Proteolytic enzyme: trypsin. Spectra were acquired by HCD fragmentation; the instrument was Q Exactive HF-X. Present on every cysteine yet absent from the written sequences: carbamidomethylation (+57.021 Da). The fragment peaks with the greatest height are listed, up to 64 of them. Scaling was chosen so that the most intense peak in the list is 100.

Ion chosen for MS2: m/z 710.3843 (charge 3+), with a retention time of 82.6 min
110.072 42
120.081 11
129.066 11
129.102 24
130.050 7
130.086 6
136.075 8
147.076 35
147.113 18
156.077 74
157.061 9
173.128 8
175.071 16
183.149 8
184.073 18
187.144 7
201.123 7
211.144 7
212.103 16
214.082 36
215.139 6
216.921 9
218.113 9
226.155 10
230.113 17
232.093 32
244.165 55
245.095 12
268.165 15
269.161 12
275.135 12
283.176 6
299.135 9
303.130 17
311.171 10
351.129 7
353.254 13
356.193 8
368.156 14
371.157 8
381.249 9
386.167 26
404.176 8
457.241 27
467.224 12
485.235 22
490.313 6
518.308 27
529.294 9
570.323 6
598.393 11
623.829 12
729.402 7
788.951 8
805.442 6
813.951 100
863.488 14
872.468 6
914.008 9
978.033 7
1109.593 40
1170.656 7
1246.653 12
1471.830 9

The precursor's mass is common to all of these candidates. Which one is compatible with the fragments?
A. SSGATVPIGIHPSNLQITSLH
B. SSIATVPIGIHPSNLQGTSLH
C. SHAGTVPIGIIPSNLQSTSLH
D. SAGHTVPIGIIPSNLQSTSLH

A, SSGATVPIGIHPSNLQITSLH. A count of matched b and y ions gives 16 for A, 6 for B, 6 for C and 6 for D.

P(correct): 99%
Assigned peaks: 110.072 is H immonium, 129.066 is internal GA, 147.076 is a2, 156.077 is y1, 157.061 is b2-H2O, 173.128 is internal TV-CO, 175.071 is b2, 183.149 is internal PI-CO, 187.144 is internal IT-CO, 201.123 is internal TV, 211.144 is internal PI, 212.103 is internal GAT-H2O, 214.082 is b3-H2O, 215.139 is internal IT, 230.113 is internal GAT, 232.093 is b3, 268.165 is internal PIG, 269.161 is y2, 275.135 is a4, 299.135 is internal PSN, 303.130 is b4, 356.193 is y3, 381.249 is internal PIGI, 386.167 is b5-H2O, 404.176 is b5, 457.241 is y4, 485.235 is b6-H2O, 518.308 is internal PIGIH, 570.323 is y5, 623.829 is y11^2+, 805.442 is y15-NH3^2+, 813.951 is y15^2+, 863.488 is y16^2+, 914.008 is y17^2+, 978.033 is y19^2+, 1109.593 is y10, 1246.653 is y11